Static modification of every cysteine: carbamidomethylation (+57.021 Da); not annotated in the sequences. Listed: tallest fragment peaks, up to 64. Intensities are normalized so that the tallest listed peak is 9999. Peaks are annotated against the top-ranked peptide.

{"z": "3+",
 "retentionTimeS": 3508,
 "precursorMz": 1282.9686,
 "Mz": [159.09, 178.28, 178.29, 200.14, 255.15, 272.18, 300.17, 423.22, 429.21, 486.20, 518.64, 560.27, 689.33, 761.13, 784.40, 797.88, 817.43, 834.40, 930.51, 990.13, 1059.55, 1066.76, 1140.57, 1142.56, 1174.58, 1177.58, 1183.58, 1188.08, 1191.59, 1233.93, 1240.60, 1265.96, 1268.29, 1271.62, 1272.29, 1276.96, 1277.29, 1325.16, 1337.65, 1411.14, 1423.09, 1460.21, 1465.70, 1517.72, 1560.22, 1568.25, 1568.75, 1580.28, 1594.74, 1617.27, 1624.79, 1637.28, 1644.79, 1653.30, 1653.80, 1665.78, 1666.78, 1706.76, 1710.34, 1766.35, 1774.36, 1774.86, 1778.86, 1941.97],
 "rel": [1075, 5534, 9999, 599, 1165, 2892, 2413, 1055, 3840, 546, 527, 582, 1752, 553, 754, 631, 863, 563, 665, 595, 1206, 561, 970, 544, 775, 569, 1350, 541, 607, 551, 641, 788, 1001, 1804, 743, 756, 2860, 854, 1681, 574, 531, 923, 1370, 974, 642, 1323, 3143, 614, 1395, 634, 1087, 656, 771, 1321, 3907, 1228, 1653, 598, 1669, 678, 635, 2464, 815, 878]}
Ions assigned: {"imm(W)": 159.09, "a_2": 272.18, "b_2": 300.17, "y_3": 423.22, "b_3": 429.21, "y_5": 689.33, "y_12^2+": 797.88, "y_6": 817.43, "y_7": 930.51, "y_8": 1059.55, "y_9": 1174.58, "b_20^2+": 1191.59, "precursor-H2O^3+": 1276.96, "precursor-NH3^3+": 1277.29, "y_10": 1337.65, "y_23^2+": 1460.21, "y_11": 1465.70, "y_24^2+": 1517.72, "y_25^2+": 1568.25, "y_25^2+ isotope": 1568.75, "y_12": 1594.74, "y_26^2+": 1624.79, "y_27-NH3^2+": 1644.79, "y_27^2+": 1653.30, "y_27^2+ isotope": 1653.80, "y_13": 1665.78, "y_13 isotope": 1666.78, "y_29^2+": 1774.36, "y_29^2+ isotope": 1774.86, "y_14": 1778.86}
Top candidate: WLELGLTDE(me)EKQNQLEQLAEQYDELKHEFEK - 25%; alternatively WLELGLTDEE(me)KQNQLEQLAEQYDELKHEFEK - 25%; alternatively WLELGLTDEEKQNQLE(me)QLAEQYDELKHEFEK - 25%; alternatively WLELGLTDEEK(me)QNQLEQLAEQYDELKHEFEK - 5%
Species: Escherichia coli

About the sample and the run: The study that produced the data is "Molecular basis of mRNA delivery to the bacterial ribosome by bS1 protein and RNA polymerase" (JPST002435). Sample organism: Escherichia coli. Conditions of this sample: fraction: peptide SEC fraction 6. Enzyme used for proteolysis: trypsin. Instrument: Orbitrap Fusion Lumos (fragmentation by HCD).